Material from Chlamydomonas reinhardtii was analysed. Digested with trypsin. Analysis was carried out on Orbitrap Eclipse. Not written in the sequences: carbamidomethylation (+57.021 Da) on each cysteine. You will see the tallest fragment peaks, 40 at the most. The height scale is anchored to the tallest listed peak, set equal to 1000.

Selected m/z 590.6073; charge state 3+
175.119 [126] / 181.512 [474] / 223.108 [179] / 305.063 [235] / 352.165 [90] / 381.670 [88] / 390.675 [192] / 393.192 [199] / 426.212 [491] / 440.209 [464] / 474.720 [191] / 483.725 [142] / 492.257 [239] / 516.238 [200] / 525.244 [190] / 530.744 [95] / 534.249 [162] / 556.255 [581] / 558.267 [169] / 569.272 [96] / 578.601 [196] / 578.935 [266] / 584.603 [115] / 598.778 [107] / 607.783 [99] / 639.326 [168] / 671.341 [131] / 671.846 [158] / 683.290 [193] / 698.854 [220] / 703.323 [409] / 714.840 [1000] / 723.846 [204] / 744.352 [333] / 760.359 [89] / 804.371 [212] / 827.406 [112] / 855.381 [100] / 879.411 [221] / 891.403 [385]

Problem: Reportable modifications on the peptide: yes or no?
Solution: Yes, as follows: oxidation on M14.

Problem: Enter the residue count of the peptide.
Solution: 15 residues.

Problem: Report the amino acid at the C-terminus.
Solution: R, that is, arginine.

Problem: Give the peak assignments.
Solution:
556.255	y4
440.209	b8++
703.323	y5
891.403	y7
492.257	y4-CH4SO
879.411	b8
804.371	y6
393.192	y3
683.290	b6
390.675	b7++
474.720	b9-H2O++
525.244	b10-H2O++
223.108	a2
639.326	y5-CH4SO
534.249	b10++
483.725	b9++
175.119	y1
584.603	p-H2O+++
827.406	y7-CH4SO
598.778	b11-H2O++
607.783	b11++
569.272	p-CH4SO+++
352.165	y5++
760.359	y13++
381.670	b7-H2O++

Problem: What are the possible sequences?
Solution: SYHHTGPVSTFYAM(+15.99)R
Reliability: very strong, 99%
Alternative assignments: none

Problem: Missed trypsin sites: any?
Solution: Zero.

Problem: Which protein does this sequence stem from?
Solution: alanine--glyoxylate transaminase (CHLRE_06g294650v5, A8JFJ2), residues 291 to 305.

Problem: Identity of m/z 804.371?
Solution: Peak at m/z 804.371, assigned y6: the last 6 residues (TFYAMR), charge 1+.